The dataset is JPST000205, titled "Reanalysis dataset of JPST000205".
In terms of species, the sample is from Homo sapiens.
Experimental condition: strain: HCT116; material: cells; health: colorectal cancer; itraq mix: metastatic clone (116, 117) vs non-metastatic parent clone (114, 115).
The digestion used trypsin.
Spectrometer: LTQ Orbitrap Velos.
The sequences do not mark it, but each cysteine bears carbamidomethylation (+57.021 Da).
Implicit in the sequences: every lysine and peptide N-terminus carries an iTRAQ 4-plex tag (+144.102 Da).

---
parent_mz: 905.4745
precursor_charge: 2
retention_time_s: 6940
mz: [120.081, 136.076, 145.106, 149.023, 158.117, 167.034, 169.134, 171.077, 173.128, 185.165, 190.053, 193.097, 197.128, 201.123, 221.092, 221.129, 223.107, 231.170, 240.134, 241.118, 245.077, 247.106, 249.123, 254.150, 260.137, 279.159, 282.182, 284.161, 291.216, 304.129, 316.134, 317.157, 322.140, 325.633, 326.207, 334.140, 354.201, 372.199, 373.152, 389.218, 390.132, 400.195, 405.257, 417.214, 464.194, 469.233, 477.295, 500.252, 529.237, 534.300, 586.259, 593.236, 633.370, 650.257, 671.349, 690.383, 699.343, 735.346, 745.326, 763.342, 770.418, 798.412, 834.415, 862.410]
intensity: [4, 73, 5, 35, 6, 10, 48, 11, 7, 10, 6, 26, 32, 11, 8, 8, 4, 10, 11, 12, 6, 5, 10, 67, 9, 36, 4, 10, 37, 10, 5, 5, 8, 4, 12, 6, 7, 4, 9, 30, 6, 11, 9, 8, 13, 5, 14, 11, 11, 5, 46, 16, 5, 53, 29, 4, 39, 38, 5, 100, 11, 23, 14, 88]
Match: DGM[+15.9949]EGLVPVGYTSLVL (99%)
Mods: oxidation on M3
Chemical formula: C78[13C]3H132N17[15N]O26S
Monoisotopic mass: 1808.9352 Da
Share of listed intensity explained: 55%
Cleavages seen: 8 of 15
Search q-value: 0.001
Source protein: AP-4 complex accessory subunit RUSC1 (RUSC1, Q9BVN2)
Protein's organism: Homo sapiens
Order not shown by the fragments: P8-L14, V15-L16
Marked peaks: 231.170 [y(2) +VL] | 260.137 [b(1) +D] | 317.157 [b(2) +G] | 464.194 [b(3) +M[+15.9949]] | 593.236 [b(4) +E] | 650.257 [b(5) +G] | 763.342 [b(6) +L] | 862.410 [b(7) +V] | 400.195 [b(3)-CH4SO] | 529.237 [b(4)-CH4SO] | 586.259 [b(5)-CH4SO] | 699.343 [b(6)-CH4SO] | 745.326 [b(6)-H2O] | 798.412 [b(7)-CH4SO] | 735.346 [a(6)] | 834.415 [a(7)] | 254.150 [internal PVG] | 304.129 [internal GYT-H2O] | 322.140 [internal GYT] | 417.214 [internal PVGY] | 136.076 [Imm-Y]